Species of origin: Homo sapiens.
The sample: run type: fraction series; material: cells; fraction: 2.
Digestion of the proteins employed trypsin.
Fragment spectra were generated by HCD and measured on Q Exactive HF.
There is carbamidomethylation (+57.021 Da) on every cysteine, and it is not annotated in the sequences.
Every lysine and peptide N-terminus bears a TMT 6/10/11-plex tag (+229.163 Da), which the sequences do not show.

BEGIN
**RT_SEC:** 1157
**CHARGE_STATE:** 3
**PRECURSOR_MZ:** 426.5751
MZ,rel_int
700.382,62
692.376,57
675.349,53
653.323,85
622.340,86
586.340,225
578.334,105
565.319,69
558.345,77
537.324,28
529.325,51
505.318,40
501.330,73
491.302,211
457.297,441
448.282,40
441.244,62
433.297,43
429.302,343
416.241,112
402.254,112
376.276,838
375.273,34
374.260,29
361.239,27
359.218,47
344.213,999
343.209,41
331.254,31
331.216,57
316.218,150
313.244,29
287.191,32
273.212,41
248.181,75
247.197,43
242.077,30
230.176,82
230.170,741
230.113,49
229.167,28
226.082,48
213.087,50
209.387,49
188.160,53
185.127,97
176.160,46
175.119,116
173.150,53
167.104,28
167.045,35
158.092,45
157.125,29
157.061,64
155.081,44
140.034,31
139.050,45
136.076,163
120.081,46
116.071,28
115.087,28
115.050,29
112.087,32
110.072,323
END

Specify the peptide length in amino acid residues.
Peptide length = 7 residues.

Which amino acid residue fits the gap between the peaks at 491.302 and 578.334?
A residue mass of 87.032, that of serine (S), matches the observed gap of 87.032.

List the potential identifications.
NIENSDK 99%

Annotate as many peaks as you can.
376.276 -> y1; 491.302 -> y2; 578.334 -> y3; 692.376 -> y4; 344.213 -> b1; 457.297 -> b2; 586.340 -> b3; 700.382 -> b4; 675.349 -> y4-NH3; 316.218 -> a1; 429.302 -> a2; 558.345 -> a3; 230.170 -> cleaved tag

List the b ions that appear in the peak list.
b1, b2, b3 and b4.

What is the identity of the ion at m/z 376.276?
m/z 376.276 corresponds to y1, i.e. the last residue (K), charge 1+.